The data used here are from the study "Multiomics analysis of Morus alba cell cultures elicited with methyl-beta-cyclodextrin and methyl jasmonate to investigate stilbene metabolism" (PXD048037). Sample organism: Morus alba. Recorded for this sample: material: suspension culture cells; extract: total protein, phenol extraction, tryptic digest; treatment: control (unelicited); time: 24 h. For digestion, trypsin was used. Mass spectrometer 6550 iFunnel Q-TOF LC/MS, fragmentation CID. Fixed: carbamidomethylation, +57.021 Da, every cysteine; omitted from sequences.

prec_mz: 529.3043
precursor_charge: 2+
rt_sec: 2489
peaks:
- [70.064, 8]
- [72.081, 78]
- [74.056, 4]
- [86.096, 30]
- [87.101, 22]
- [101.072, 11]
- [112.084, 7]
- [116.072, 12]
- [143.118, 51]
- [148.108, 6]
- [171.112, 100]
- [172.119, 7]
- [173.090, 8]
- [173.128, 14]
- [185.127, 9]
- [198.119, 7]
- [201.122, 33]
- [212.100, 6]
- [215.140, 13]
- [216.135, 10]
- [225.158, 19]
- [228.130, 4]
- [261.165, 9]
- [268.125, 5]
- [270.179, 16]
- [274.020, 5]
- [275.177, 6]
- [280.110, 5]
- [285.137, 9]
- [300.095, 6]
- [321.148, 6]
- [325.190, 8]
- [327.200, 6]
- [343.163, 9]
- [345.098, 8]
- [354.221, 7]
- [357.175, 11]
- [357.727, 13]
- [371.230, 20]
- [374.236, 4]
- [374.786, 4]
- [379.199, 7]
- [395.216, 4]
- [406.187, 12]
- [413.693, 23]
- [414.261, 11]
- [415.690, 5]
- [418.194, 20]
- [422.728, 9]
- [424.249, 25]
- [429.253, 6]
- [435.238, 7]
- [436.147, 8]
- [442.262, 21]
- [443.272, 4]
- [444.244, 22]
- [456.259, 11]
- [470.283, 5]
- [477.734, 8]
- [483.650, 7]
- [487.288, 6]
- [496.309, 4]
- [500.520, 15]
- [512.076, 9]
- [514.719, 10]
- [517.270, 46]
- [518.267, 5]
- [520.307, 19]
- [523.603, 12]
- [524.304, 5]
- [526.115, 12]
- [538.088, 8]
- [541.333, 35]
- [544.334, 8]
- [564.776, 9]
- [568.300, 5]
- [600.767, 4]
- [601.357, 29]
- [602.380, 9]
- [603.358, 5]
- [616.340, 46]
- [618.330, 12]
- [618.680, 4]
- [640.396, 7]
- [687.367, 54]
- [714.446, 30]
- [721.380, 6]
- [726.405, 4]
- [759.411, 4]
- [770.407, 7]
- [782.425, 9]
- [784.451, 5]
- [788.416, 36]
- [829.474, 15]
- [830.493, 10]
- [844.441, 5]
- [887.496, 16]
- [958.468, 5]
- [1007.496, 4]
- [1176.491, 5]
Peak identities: 418.194 = y3 +ENR | 517.270 = y4 +V | 616.340 = y5 +V | 687.367 = y6 +A | 788.416 = y7 +T | 887.496 = y8 +V | 444.244 = y8++ | 171.112 = b2 +GI | 270.179 = b3 +V | 371.230 = b4 +T | 442.262 = b5 +A | 541.333 = b6 +V | 640.396 = b7 +V | 770.407 = y7-H2O | 435.238 = y8-H2O++ | 424.249 = b5-H2O | 143.118 = a2 | 520.307 = p-H2O++ | 173.090 = int TA | 173.128 = int VT-CO | 201.122 = int VT | 72.081 = V immonium | 86.096 = L/I immonium | 112.084 = R-NH3 immonium
Candidates:
#1 GIVTAVVENR	99%
Error: +1.2 ppm
Intensity explained: 52%
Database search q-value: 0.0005
Precursor neutral mass: 1056.594 Da
Residues the ladder does not order: G1-I2, E8-R10